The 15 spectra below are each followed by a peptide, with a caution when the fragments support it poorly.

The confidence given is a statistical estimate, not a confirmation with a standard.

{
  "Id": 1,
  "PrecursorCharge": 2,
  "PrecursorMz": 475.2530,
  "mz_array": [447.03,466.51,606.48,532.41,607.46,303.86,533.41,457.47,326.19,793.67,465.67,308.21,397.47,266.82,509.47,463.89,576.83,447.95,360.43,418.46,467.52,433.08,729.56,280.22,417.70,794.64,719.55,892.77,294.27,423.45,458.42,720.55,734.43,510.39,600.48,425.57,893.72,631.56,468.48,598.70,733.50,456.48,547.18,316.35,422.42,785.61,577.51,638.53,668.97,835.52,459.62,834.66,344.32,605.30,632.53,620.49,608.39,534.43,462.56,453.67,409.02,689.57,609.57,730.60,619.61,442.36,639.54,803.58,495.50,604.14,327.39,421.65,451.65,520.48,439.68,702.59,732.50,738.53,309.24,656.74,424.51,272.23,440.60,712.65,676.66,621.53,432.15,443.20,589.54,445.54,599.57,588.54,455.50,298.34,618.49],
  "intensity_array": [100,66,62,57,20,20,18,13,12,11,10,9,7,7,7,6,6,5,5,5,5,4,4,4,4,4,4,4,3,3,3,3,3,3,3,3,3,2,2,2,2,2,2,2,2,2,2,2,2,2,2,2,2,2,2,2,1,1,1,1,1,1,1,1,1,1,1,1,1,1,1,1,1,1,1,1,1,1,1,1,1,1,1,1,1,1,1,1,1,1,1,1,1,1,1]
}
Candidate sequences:
1) ETLPSQFK | fair
Fragment matches:
466.51: precursor-H2O^2
606.48: y5
607.46: y5 iso1
303.86: y5^2
326.19: b3-H2O
719.55: y6
294.27: y2
422.42: y3

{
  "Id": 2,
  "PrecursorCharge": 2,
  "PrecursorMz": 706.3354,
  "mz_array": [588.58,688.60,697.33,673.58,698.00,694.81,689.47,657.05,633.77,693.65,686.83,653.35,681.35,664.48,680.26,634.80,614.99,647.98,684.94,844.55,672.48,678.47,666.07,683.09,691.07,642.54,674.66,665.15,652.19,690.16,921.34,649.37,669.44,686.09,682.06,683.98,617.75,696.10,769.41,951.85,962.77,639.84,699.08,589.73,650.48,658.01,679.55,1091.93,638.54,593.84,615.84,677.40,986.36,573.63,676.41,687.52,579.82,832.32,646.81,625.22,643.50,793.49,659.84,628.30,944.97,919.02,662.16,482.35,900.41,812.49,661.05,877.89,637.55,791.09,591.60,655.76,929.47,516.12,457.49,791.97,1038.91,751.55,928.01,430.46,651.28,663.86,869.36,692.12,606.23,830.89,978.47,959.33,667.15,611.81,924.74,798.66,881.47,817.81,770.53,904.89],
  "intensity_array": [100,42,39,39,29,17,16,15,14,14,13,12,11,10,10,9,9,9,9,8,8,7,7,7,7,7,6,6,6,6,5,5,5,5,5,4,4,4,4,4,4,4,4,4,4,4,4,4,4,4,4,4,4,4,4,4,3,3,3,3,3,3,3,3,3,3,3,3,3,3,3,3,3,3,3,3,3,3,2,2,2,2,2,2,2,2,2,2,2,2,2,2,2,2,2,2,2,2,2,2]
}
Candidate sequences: unknown

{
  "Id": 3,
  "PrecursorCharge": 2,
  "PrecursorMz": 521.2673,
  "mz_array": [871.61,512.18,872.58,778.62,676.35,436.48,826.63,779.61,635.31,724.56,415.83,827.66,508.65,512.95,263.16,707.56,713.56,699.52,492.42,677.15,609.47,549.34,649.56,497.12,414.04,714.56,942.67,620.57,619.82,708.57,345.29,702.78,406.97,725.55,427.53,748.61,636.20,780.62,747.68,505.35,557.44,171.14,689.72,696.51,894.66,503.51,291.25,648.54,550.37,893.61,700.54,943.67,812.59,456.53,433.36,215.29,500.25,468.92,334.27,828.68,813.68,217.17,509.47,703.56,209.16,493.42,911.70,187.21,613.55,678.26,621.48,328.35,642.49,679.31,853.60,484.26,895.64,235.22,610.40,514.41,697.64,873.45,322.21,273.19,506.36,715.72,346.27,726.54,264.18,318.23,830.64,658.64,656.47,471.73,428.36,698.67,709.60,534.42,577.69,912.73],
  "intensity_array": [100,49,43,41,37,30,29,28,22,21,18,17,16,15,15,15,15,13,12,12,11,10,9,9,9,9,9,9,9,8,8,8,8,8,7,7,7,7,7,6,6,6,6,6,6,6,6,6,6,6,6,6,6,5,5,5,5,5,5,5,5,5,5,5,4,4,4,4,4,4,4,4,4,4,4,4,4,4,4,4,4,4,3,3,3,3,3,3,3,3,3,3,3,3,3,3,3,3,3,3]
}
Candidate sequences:
1) VAFDTPTYK | tentative
Fragment matches:
871.61: y7
512.18: precursor-H2O^2
872.58: y7 iso1
436.48: y7^2
724.56: y6
508.65: y4
707.56: y6-NH3
609.47: y5
942.67: y8
708.57: y6-NH3 iso1
725.55: y6 iso1
171.14: b2
943.67: y8 iso1
433.36: b4
509.47: y4 iso1
613.55: b6-H2O
853.60: y7-H2O
610.40: y5 iso1
318.23: b3
534.42: b5

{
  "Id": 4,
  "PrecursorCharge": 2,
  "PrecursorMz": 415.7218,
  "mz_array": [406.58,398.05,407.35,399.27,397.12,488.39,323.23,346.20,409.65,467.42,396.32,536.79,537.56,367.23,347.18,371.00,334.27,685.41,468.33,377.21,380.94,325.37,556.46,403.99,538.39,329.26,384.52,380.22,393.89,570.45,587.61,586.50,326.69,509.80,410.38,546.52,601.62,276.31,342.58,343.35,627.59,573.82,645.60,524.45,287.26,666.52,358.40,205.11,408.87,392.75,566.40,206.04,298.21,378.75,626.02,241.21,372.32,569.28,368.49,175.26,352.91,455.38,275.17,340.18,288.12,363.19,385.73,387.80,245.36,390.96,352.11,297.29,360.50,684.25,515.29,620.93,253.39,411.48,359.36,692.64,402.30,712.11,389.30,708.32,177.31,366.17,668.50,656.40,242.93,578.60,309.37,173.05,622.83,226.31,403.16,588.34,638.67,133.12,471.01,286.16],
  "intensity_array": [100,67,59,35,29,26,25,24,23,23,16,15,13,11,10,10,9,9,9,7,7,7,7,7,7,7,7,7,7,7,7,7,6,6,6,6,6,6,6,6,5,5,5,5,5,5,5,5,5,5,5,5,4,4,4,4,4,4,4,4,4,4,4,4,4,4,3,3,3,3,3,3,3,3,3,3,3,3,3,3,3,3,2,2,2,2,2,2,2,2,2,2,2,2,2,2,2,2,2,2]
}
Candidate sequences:
1) ENVAAAQK | tentative
Fragment matches:
406.58: precursor-H2O^2
397.12: b4-NH3
488.39: y5
346.20: y3
467.42: b5-H2O
396.32: b4-H2O
275.17: y2

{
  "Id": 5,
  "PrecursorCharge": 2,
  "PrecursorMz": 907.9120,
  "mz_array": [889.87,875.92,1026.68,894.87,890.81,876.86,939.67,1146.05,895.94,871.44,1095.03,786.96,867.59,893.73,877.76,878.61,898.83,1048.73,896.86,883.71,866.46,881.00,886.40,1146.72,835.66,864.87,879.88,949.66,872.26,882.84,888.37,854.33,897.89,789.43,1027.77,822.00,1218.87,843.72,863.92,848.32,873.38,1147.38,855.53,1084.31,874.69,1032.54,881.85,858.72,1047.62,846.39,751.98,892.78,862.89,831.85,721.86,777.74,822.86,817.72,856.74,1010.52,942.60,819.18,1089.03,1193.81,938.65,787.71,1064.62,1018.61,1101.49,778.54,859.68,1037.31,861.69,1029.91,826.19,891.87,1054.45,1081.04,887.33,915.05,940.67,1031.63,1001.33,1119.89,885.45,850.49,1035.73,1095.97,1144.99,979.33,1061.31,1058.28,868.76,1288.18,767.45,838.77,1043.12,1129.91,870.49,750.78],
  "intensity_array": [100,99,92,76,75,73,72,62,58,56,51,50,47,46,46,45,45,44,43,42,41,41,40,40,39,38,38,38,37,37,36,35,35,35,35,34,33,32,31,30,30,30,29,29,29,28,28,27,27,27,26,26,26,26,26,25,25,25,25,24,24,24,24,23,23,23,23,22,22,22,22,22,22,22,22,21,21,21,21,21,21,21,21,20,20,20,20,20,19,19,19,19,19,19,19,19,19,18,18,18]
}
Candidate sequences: unidentified

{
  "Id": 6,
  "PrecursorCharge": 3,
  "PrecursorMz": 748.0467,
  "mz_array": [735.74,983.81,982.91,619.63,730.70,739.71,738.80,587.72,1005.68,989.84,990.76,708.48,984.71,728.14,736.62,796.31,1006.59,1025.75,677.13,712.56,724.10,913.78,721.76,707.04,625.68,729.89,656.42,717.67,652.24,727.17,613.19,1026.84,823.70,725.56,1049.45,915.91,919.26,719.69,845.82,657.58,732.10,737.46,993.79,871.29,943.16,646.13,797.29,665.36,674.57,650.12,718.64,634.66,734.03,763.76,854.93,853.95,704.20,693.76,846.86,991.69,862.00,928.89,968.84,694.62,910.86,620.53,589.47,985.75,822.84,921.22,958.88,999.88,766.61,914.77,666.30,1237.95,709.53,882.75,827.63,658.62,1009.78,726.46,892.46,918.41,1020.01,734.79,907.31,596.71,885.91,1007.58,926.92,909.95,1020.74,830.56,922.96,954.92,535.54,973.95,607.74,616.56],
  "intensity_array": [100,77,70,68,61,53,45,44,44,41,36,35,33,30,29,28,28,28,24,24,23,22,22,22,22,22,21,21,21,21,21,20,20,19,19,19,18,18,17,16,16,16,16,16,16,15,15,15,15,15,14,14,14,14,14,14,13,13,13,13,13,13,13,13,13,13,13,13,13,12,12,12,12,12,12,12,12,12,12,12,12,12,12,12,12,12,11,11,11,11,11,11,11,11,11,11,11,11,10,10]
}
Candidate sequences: not identified

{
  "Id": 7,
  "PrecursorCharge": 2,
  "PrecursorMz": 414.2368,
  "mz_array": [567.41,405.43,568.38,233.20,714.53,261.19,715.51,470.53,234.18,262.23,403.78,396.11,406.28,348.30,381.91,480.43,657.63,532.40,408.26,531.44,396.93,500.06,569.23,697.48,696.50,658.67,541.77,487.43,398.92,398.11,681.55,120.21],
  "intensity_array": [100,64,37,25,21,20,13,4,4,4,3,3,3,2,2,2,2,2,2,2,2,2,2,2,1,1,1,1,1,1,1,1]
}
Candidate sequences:
1) IFSSFVK | tentative
Fragment matches:
567.41: y5
405.43: precursor-H2O^2
568.38: y5 iso1
233.20: a2
714.53: y6
261.19: b2
715.51: y6 iso1
348.30: b3

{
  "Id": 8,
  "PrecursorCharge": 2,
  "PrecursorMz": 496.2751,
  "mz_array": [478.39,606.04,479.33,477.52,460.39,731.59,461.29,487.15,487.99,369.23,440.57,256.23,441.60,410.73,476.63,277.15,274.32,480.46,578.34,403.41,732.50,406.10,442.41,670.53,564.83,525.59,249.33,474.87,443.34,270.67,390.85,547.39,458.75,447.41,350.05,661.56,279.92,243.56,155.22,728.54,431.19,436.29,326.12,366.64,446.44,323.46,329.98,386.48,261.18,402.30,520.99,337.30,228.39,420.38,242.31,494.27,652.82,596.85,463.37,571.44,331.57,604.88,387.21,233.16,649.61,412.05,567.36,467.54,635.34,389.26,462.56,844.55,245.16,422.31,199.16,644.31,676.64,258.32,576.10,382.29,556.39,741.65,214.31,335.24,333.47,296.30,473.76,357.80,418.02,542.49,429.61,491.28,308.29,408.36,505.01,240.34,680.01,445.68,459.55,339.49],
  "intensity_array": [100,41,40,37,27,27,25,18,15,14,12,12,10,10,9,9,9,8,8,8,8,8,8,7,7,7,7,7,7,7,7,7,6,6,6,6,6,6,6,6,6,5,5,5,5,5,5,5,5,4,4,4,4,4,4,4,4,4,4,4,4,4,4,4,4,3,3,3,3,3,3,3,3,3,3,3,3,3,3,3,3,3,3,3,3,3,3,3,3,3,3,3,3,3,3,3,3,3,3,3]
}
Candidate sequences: unknown

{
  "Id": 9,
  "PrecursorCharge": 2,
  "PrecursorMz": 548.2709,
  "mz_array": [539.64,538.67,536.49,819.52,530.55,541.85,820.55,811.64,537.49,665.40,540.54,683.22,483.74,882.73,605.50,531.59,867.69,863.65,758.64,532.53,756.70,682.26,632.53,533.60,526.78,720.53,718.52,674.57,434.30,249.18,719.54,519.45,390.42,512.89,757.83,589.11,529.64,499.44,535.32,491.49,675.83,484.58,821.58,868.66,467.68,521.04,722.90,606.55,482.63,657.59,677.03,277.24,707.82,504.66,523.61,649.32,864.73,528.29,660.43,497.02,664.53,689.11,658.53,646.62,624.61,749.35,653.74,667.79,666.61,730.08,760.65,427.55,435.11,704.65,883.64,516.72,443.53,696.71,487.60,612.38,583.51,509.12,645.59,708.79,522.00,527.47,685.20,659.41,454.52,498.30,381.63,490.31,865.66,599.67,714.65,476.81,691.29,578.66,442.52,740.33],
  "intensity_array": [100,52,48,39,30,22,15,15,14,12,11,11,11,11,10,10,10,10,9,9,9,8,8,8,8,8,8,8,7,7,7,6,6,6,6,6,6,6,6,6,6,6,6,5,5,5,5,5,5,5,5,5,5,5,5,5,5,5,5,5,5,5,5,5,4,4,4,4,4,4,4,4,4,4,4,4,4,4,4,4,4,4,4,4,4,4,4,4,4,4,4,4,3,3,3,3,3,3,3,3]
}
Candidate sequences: unassigned

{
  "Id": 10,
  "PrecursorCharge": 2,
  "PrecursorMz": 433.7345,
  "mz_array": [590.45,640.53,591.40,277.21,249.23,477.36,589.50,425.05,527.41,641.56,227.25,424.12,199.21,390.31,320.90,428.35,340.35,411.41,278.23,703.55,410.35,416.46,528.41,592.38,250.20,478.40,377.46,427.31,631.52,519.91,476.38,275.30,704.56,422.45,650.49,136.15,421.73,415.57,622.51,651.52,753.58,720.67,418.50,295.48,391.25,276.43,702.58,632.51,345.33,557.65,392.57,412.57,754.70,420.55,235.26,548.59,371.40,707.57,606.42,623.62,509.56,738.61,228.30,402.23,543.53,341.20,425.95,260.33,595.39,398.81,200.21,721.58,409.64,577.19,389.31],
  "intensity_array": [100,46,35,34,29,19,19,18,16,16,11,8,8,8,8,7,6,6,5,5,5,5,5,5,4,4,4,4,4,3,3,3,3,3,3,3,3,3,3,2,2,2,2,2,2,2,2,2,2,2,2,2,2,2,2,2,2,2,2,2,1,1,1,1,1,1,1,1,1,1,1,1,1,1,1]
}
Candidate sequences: no confident match

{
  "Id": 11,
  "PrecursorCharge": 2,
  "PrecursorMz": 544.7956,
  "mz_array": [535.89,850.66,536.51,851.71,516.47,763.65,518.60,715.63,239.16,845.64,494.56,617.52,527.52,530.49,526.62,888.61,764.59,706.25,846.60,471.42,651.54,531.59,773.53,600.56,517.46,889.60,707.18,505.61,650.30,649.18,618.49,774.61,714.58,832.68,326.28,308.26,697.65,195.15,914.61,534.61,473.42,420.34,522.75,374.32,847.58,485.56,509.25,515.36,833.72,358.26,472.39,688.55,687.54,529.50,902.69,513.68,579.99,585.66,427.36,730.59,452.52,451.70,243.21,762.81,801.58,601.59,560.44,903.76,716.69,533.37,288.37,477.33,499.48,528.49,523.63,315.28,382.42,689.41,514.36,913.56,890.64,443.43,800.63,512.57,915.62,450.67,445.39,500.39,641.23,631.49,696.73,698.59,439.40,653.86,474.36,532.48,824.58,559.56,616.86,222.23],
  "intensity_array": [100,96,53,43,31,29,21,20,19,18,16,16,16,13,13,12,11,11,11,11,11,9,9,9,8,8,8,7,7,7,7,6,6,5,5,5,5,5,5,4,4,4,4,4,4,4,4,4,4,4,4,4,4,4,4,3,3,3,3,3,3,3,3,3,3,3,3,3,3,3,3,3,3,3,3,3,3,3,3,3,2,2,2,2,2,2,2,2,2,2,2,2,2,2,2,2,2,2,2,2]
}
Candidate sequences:
1) THSYAQLLR | good
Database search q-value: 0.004; Order not shown by the fragments: none
Fragment matches:
535.89: precursor-H2O^2
850.66: y7
851.71: y7 iso1
763.65: y6
239.16: b2
494.56: y8^2
764.59: y6 iso1
471.42: b4-H2O
773.53: a7
600.56: y5
326.28: b3
308.26: b3-H2O
914.61: b8
472.39: b4-H2O iso1
688.55: b6
529.50: y4
801.58: b7
601.59: y5 iso1
560.44: b5
288.37: y2
915.62: b8 iso1
222.23: b2-NH3

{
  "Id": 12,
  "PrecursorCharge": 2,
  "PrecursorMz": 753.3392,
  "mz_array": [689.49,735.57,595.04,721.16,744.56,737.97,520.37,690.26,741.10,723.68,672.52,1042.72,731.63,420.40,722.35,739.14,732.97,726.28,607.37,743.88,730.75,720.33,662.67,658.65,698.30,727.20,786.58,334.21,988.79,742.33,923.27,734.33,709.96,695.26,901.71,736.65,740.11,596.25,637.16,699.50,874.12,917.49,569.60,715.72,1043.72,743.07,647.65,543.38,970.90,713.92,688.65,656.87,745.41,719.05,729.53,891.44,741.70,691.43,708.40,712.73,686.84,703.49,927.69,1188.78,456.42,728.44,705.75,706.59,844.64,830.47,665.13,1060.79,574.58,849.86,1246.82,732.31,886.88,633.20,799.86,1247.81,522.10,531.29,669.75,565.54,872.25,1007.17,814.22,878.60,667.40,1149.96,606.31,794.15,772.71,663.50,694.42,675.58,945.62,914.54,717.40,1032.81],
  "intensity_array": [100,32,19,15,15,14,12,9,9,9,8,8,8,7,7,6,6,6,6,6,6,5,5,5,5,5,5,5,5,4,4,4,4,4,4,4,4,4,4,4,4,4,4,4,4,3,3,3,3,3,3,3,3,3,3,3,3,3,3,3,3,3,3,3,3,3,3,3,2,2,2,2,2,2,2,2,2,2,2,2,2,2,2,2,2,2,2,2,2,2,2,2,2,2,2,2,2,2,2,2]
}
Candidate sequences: no peptide assigned

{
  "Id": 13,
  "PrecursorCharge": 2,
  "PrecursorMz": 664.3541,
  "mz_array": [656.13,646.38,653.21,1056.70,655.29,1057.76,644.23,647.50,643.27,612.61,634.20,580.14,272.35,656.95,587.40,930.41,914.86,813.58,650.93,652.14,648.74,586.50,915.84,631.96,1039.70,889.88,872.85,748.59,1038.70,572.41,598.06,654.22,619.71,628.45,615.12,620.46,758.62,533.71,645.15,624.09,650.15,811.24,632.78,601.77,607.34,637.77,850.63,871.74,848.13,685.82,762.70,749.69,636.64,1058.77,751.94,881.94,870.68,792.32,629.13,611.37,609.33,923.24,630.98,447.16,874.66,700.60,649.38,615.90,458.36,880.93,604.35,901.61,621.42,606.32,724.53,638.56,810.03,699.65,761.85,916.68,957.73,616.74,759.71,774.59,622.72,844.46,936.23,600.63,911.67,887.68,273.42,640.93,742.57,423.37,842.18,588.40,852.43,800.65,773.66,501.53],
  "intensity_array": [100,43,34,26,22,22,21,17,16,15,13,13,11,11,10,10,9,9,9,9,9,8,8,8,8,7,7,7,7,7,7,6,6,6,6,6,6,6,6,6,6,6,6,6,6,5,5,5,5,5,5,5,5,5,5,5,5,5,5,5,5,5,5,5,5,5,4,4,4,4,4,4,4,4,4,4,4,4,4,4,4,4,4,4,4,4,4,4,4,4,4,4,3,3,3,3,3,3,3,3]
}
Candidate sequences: no confident match

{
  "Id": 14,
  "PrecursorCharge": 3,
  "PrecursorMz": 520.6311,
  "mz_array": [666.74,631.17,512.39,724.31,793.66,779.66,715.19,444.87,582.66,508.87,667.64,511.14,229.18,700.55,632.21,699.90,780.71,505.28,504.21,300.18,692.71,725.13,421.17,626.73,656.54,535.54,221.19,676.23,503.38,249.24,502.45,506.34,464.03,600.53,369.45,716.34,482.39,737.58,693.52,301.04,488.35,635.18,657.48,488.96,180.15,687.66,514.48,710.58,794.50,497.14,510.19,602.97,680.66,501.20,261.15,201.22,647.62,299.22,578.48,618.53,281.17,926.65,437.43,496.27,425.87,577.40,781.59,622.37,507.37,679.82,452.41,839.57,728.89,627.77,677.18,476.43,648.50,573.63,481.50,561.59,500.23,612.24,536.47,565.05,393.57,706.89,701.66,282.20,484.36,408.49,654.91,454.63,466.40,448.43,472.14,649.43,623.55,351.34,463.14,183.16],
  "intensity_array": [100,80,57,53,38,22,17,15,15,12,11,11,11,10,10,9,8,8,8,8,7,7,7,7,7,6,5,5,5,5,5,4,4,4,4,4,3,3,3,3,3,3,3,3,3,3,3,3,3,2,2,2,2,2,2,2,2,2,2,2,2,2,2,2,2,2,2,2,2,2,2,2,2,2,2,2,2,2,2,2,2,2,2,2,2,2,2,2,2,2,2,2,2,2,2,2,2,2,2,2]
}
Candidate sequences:
1) IDAPEALLHPISVGK | fair
Fragment matches:
666.74: y13^2
631.17: y12^2
724.31: y14^2
715.19: y14-H2O^2
444.87: y13^3
582.66: y11^2
508.87: y10-H2O^2
229.18: b2
300.18: b3
503.38: y5
482.39: y9^2
201.22: a2
425.87: y8^2

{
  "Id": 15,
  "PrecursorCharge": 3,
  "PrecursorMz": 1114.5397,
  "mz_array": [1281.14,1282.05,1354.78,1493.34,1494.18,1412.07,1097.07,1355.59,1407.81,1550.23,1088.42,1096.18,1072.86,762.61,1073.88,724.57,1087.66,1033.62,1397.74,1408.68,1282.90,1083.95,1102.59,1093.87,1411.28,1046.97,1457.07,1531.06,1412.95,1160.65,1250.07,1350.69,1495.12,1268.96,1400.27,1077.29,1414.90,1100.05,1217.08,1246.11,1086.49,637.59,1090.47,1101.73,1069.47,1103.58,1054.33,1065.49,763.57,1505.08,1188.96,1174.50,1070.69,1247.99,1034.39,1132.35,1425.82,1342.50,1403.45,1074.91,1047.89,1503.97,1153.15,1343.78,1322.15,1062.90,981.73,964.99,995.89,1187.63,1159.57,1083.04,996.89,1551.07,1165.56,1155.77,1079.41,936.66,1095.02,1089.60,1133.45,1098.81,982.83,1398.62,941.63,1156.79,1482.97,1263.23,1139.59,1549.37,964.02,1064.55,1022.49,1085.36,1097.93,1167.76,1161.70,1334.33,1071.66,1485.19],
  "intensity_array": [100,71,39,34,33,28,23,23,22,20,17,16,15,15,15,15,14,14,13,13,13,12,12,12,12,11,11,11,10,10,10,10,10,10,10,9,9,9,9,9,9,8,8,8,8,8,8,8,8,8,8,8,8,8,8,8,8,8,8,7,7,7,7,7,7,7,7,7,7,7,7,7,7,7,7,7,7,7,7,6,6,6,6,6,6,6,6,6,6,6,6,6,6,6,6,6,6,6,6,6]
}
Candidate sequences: unidentified

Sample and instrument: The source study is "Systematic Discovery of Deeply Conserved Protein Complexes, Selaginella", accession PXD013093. Source species: Selaginella moellendorffii. Digestion protease: trypsin. Data were collected on Orbitrap Fusion Lumos. MS2 resolution: low (0.5 m/z tolerance).